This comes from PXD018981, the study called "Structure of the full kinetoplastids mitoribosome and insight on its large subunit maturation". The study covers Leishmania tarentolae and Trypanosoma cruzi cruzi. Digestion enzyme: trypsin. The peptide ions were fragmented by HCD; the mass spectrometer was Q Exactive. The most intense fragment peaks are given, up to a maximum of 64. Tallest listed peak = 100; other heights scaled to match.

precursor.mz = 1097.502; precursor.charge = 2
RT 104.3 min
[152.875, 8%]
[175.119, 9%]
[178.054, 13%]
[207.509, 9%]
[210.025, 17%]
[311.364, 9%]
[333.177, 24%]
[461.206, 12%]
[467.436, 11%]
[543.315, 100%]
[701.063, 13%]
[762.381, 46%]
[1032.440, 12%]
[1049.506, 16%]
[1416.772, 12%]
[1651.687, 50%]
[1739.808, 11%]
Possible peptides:
* YREVVDGTEWEDGDPLGEK	low
Explained peaks:
- 543.315: y(5)
- 1651.687: b(14)
- 762.381: b(6)
- 333.177: y(3)
- 1049.506: b(9)